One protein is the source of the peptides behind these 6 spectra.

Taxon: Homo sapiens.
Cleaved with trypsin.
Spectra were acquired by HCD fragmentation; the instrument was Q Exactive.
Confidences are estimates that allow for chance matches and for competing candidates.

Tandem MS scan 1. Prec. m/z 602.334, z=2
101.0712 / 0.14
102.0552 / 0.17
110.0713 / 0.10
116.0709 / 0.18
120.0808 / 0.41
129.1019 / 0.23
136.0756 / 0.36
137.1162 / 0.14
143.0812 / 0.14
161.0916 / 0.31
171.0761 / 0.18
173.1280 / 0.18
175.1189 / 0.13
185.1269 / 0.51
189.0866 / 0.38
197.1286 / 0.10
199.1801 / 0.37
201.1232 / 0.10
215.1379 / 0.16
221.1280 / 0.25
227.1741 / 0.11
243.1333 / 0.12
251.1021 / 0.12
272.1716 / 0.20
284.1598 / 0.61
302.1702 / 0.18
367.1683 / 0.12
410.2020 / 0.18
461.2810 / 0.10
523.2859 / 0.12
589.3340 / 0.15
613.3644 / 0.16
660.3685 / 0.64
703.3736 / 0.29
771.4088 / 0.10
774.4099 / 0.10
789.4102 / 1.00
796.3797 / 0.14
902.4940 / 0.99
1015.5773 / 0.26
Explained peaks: 185.13 = y1 +R(+10); 589.33 = y4 +QYL; 660.37 = y5 +A; 789.41 = y6 +E; 902.49 = y7 +I; 1015.58 = y8 +I; 189.09 = b2 +TS; 302.17 = b3 +I; 171.08 = b2-H2O; 284.16 = b3-H2O; 161.09 = a2; 173.13 = internal-SI-CO; 199.18 = internal-II-CO; 201.12 = internal-SI; 215.14 = internal-IE-CO; 227.17 = internal-II; 243.13 = internal-IE; 101.07 = Imm-Q; 102.06 = Imm-E; 136.08 = Imm-Y
Possible sequences: {"TSIIEAQYLR(+10)": "99%"}

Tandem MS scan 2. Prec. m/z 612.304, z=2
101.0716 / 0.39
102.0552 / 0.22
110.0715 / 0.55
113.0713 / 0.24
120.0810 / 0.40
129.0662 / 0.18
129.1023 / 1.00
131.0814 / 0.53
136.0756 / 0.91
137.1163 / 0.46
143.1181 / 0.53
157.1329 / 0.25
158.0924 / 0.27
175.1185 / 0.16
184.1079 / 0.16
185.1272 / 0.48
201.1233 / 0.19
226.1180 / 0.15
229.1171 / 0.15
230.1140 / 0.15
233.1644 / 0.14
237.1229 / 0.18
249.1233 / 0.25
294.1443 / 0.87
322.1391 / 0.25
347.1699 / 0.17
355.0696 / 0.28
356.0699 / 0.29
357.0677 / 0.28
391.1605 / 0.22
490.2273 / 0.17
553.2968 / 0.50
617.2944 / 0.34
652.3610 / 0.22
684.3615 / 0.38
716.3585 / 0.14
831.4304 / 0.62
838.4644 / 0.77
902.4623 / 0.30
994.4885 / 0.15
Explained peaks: 185.13 = y1 +R(+10); 684.36 = y6; 831.43 = y7 +F; 994.49 = y8 +Y; 129.07 = b2 +AG; 230.11 = b3 +T; 101.07 = a2; 322.14 = internal-GTY; 120.08 = Imm-F; 136.08 = Imm-Y
Possible sequences: {"AGTYFSNQAVR(+10)": "99%"}

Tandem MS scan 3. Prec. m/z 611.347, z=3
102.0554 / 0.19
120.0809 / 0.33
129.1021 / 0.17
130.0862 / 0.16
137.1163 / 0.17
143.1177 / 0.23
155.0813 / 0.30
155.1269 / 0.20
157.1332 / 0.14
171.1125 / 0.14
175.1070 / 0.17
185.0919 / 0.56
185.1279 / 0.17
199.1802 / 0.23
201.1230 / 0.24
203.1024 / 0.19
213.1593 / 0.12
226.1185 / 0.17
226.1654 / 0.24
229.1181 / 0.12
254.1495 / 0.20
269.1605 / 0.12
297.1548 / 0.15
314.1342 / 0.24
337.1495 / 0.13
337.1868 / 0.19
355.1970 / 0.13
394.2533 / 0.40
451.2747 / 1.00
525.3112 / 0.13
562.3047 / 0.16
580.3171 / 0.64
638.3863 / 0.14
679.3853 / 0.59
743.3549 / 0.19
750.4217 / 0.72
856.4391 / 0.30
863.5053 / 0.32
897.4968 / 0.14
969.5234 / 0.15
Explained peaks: 155.13 = y1 +K(+8); 226.17 = y2 +A; 394.25 = y4 +PA; 451.27 = y5 +G; 580.32 = y6 +E; 679.39 = y7 +V; 750.42 = y8 +A; 863.51 = y9 +L; 203.10 = b2 +TT; 743.35 = b8; 856.44 = b9 +L; 969.52 = b10 +L; 137.12 = y1-H2O; 562.30 = y6-H2O; 185.09 = b2-H2O; 314.13 = b3-H2O; 175.11 = a2; 143.12 = internal-GL-CO; 155.08 = internal-PG; 157.13 = internal-LA-CO; 171.11 = internal-GL; 185.13 = internal-LA; 201.12 = internal-VT; 226.12 = internal-GPA; 229.12 = internal-VE; 254.15 = internal-PGV; 297.15 = internal-GPAA; 355.20 = internal-PGVT; 102.06 = Imm-E
Possible sequences: {"TTEPGVTGLLLAVEGPAAK(+8)": "99%"}

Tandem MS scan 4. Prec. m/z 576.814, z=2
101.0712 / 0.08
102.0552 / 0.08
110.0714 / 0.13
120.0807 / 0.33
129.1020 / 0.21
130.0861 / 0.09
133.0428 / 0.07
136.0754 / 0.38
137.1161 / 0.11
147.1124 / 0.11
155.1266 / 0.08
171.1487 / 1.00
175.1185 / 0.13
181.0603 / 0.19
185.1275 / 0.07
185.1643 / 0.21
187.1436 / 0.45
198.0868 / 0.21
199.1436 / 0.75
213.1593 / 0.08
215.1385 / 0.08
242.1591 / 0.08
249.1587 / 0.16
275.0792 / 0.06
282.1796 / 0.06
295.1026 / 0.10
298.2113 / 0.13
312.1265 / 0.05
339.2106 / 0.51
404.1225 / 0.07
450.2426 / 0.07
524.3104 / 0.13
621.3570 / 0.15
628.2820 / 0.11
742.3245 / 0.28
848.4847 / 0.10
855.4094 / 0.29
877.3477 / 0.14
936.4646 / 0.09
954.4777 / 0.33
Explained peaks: 155.13 = y1 +K(+8); 242.16 = y2 +S; 339.21 = y3 +P; 628.28 = y5 +C(cam)E; 742.32 = y6 +N; 855.41 = y7 +L; 954.48 = y8 +V; 199.14 = b2 +VV; 298.21 = b3 +V; 137.12 = y1-H2O; 450.24 = y4-H2O; 936.46 = y8-H2O; 171.15 = a2; 185.16 = internal-VL-CO; 213.16 = internal-VL; 275.08 = internal-NC(cam); 404.12 = internal-NC(cam)E; 102.06 = Imm-E; 133.04 = Imm-C(cam)
Possible sequences: {"VVVLNC(cam)EPSK(+8)": "99%"}

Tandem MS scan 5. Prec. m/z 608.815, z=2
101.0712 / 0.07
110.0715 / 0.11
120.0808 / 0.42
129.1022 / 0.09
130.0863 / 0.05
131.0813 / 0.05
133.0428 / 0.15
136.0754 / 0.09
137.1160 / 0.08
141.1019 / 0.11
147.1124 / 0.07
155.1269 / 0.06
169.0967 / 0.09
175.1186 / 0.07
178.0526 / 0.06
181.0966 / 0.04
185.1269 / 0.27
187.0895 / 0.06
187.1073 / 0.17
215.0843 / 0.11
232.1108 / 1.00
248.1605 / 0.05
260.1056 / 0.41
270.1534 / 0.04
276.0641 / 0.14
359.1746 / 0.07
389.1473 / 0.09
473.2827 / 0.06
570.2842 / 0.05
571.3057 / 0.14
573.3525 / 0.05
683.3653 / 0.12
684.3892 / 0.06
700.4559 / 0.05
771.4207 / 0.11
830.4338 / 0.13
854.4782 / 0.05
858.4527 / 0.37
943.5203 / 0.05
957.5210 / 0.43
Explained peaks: 185.13 = y1 +R(+10); 571.31 = y5; 684.39 = y6 +L; 771.42 = y7 +S; 858.45 = y8 +S; 957.52 = y9 +V; 260.11 = b2 +C(cam)V; 359.17 = b3 +V; 133.04 = a1; 232.11 = a2; 169.10 = internal-VS-H2O; 187.11 = internal-VS
Possible sequences: {"C(cam)VVSSLGITDR(+10)": "99%"}

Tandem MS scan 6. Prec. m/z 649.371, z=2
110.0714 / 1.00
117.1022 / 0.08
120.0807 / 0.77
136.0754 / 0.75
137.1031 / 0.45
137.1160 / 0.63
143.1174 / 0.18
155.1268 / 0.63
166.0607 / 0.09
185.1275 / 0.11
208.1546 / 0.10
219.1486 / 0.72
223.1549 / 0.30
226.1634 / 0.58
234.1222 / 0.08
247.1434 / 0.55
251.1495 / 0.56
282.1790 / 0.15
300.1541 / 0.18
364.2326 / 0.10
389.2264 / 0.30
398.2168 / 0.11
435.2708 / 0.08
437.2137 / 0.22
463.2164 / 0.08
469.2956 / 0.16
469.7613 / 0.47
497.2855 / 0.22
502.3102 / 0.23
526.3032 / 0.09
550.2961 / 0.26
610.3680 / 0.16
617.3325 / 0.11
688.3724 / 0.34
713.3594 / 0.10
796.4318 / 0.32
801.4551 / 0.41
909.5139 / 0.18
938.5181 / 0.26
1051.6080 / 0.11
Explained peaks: 155.13 = y1 +K(+8); 226.16 = y2 +A; 389.23 = y3 +Y; 502.31 = y4 +I; 617.33 = y5 +D; 688.37 = y6 +A; 801.46 = y7 +L; 938.52 = y8 +H; 469.76 = y8++; 1051.61 = y9 +L; 526.30 = y9++; 247.14 = b2 +VF; 497.29 = b4 +LH; 610.37 = b5 +L; 796.43 = b7 +AD; 909.51 = b8 +I; 137.12 = y1-H2O; 208.15 = y2-H2O; 219.15 = a2; 185.13 = internal-LA; 223.15 = internal-LH-CO; 251.15 = internal-LH; 300.15 = internal-LAD; 364.23 = internal-LHL; 398.22 = internal-FLH; 435.27 = internal-LHLA; 437.21 = internal-HLAD; 463.22 = internal-ADIY; 110.07 = Imm-H; 120.08 = Imm-F; 136.08 = Imm-Y
Possible sequences: {"VFLHLADIYAK(+8)": "99%"}

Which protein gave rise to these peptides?
Protein RRP5 homolog (PDCD11, Q14690).